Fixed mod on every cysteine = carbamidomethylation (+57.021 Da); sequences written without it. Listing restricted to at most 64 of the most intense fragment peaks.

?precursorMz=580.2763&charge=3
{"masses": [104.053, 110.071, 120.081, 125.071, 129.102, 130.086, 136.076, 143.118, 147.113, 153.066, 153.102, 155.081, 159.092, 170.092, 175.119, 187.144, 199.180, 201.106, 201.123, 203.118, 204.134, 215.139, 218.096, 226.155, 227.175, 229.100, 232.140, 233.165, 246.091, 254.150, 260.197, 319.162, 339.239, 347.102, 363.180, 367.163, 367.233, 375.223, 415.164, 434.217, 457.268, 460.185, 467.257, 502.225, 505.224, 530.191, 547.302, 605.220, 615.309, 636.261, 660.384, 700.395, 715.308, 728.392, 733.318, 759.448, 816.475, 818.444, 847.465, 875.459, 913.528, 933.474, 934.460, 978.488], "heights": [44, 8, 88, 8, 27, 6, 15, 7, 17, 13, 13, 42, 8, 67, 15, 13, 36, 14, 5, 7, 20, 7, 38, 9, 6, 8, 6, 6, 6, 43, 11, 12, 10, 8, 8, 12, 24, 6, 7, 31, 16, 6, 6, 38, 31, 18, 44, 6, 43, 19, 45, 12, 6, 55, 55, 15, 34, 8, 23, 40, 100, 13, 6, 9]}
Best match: TREDLIFMPMGEDGK
Assignment confidence: almost certain, 99%
Modified residues: none
Error: +0.3 ppm
Share of listed intensity explained: 41%
Backbone bonds with an ion: 10 of 14
Protein match: Eukaryotic translation initiation factor 3 subunit B (prt-1, Q7S464)
Protein positions: 74-88
Order not fixed by the main ion series: T1-D4, G11-E12
Assigned peaks:
120.08  immonium F
733.32  y7+
728.39  b6+
104.05  immonium M
615.31  b5+
875.46  b7+
502.23  b4+
505.22  y5+
129.10  y1-H2O+
847.47  a7+
204.13  y2+
636.26  y6+
530.19  PMGED internal
147.11  y1+
367.16  y7++
700.40  a6+
319.16  y3+
415.16  PMGE internal
130.09  y1-NH3+
715.31  y7-H2O+

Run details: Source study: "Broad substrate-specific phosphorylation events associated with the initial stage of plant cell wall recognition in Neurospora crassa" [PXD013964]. The sample was obtained from Neurospora crassa. Sample conditions: strain: FGSC 2489; genotype: wild type; medium: Vogel's salts, pre-grown on 2% sucrose; treatment: glucomannodextrins; dose: 2 mM; time: 2 minute. For digestion, trypsin was used. Measurements were performed with Q Exactive as the instrument.